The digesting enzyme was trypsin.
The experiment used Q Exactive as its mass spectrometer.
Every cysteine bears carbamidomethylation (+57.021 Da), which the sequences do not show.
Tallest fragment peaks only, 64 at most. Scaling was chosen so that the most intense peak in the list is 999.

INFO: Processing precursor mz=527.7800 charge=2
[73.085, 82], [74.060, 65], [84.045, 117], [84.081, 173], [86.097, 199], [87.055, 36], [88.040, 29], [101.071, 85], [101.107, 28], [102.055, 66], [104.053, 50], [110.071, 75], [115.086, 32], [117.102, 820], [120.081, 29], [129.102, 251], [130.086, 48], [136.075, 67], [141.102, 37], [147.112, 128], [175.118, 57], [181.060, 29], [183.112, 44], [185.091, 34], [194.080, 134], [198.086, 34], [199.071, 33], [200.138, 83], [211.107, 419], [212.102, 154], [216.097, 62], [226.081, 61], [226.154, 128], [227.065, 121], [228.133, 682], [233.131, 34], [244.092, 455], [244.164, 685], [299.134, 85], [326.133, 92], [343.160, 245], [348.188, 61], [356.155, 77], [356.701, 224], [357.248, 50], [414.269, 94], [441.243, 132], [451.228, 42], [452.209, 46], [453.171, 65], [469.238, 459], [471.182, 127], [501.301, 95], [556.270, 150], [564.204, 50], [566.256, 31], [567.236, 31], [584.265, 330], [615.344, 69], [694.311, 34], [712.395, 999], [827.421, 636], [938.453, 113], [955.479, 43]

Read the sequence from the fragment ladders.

The precursor m/z of 527.7800 at charge 2+ translates to a neutral mass of 1053.545 Da.

Start at 19.018 (water plus a proton) and follow the y series from the C-terminus:
y1 147.112: +128.094 = K
y2 244.164: +97.052 = P
y3 357.248: +113.084 = L/I
y4 414.269: +57.021 = G
y5 501.301: +87.032 = S
y6 615.344: +114.043 = N
y7 712.395: +97.051 = P
y8 827.421: +115.026 = D
y9 955.479: +128.058 = Q
Step from the final y ion to the whole peptide (MH+): 99.07 = V

Reading from the N-terminal end, the b series starts at a proton (1.007):
b2 228.133: +227.126 = maybe A + R, or L/I + N, or Q + V; order not shown
b3 343.160: +115.027 = D

So the match is VQDPNSGLPK, and its mass works out to 1053.545 Da. Note that the steps do not separate L from I.

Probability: 0.99
Identified fragments:
147.11  y1
244.16  y2
357.25  y3
414.27  y4
501.30  y5
615.34  y6
712.40  y7
356.70  y7++
827.42  y8
955.48  y9
228.13  b2
343.16  b3
129.10  y1-H2O
130.09  y1-NH3
226.15  y2-H2O
348.19  y7-NH3++
938.45  y9-NH3
469.24  y9-H2O++
211.11  b2-NH3
326.13  b3-NH3
200.14  a2
212.10  internal PN
216.10  internal QD-CO
244.09  internal QD
299.13  internal PNS
356.16  internal PNSG
84.05  immonium Q-NH3
84.08  immonium K-NH3
86.10  immonium L/I
87.06  immonium N
88.04  immonium D
101.07  immonium Q
101.11  immonium K